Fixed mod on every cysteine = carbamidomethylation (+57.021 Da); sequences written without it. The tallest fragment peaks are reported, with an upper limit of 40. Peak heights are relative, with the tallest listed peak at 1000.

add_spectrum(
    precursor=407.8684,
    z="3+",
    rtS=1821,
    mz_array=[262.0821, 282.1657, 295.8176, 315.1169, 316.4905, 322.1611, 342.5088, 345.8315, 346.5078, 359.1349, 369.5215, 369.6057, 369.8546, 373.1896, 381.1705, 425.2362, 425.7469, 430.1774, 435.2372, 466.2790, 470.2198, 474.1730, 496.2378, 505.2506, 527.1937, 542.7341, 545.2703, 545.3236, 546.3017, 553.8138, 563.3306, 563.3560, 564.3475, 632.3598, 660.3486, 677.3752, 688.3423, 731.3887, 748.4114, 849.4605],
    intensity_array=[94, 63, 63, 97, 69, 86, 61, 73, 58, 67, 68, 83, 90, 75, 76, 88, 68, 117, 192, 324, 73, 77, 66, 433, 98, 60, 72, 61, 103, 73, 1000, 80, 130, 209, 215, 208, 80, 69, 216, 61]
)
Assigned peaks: y4 (563.3306), y8 2+ (505.2506), y3 (466.2790), y6 (748.4114), y5-NH3 (660.3486), y5 (677.3752), int PCTA (430.1774), y4-NH3 (546.3017), b5-H2O (527.1937), y9 3+ isotope (369.8546), y7 2+ (425.2362), b4 (474.1730), y9-NH3 2+ (545.2703), y6-NH3 (731.3887), y9 3+ (369.5215), y8-H2O 2+ (496.2378), y4 2+ (282.1657), y4-H2O (545.3236), y7 (849.4605)
Plausible peptides: {"DPCTANPYRK": "good"}
Explained intensity: 65% | Cleavages seen: 7 of 9 | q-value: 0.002 | Observed mass: 1220.583 Da

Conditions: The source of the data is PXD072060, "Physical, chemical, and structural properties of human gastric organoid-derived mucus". The study's record names Homo sapiens and Sus scrofa domesticus. Protein cleavage by trypsin. MS/MS acquired on Bruker Daltonics timsTOF series.